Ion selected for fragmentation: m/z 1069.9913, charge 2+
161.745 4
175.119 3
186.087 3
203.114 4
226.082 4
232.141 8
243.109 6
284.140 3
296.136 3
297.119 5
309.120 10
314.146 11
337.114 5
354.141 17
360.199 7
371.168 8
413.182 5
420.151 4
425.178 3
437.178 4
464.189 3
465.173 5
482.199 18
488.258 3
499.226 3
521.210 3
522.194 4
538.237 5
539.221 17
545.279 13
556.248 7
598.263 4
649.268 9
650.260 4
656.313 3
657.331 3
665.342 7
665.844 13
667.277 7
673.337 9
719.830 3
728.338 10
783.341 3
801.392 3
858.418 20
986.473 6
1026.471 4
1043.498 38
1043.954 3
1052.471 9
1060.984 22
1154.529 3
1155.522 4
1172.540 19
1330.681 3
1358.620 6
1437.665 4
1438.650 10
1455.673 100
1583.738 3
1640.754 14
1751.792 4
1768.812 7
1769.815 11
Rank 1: [+57.0215]-QGQQGQPWEGQGQQGQQGR [60%]
Fragment assignments: 175.119 [y1] | 232.141 [y2] | 360.199 [y3] | 488.258 [y4] | 545.279 [y5] | 673.337 [y6] | 801.392 [y7] | 858.418 [y8] | 986.473 [y9] | 1043.498 [y10] | 1172.540 [y11] | 1358.620 [y12] | 1455.673 [y13] | 728.338 [y13 2+] | 1583.738 [y14] | 1640.754 [y15] | 1768.812 [y16] | 186.087 [b1] | 243.109 [b2] | 371.168 [b3] | 499.226 [b4] | 556.248 [b5] | 656.313 [y6-NH3] | 1026.471 [y10-NH3] | 1154.529 [y11-H2O] | 1155.522 [y11-NH3] | 1437.665 [y13-H2O] | 1438.650 [y13-NH3] | 719.830 [y13-NH3 2+] | 1751.792 [y16-NH3] | 226.082 [b2-NH3] | 354.141 [b3-NH3] | 482.199 [b4-NH3] | 538.237 [b5-H2O] | 539.221 [b5-NH3] | 667.277 [b6-NH3] | 1060.984 [precursor-H2O 2+] | 284.140 [internal PW] | 314.146 [internal GQQ] | 413.182 [internal PWE] | 598.263 [internal PWEGQ] | 1769.815 [y16 M+1]

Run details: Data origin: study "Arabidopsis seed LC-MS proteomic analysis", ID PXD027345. The analysed material came from Arabidopsis thaliana. Recorded for this sample: strain: Columbia-0; material: germinating seeds; genotype: wild type; extract: total protein, chloroform/methanol precipitation, tryptic digest. The protease used was trypsin. Fragment spectra were generated by HCD and measured on Q Exactive HF.